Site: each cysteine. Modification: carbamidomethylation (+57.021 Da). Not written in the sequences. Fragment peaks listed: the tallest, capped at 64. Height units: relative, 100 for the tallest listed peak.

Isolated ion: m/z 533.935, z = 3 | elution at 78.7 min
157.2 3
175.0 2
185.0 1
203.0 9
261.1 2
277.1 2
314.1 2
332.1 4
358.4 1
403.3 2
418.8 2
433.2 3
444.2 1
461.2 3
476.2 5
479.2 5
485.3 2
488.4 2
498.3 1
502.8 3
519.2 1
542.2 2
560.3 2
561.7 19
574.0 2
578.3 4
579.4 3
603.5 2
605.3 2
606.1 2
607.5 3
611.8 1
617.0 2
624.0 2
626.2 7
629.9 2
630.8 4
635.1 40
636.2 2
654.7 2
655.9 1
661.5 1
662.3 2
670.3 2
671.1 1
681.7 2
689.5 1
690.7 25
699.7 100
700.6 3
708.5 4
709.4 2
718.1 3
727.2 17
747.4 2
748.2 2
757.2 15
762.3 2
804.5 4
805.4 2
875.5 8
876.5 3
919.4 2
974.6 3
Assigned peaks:
b2: 203.0
y2: 261.1
y7 2+: 418.8
y8 2+: 476.2
y10 2+ or b10 2+: 561.7
b5: 578.3
y5: 607.5
y11 2+ or b11 2+: 635.1
b12 2+: 670.3
y12 2+: 699.7
y6: 708.5
y6 isotope: 709.4
b13 2+: 727.2
y13 2+: 757.2
ID: SDEFVADKTKFALE
Probability correct: 99%
Could also be: nothing close
PTMs: none; Matched intensity: 61%; Bond coverage: 9 of 13; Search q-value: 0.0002; Protein: Triosephosphate isomerase (tpi1, P07669); Organism: Schizosaccharomyces pombe; Residues the ladder does not order: E3-V5, K10-A12

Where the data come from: Sample origin: Schizosaccharomyces pombe OY26. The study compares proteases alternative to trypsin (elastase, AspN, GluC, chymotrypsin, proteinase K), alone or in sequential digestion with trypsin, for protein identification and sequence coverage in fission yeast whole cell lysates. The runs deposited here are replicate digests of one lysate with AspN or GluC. Experimental condition: strain: oy26; material: whole cell lysate; extract: in-gel digest with GluC. Proteins were proteolysed with Glu-C. Tandem mass spectra were obtained on LTQ Orbitrap Elite by means of CID fragmentation. The fragment scans are low resolution (about ±0.5 m/z).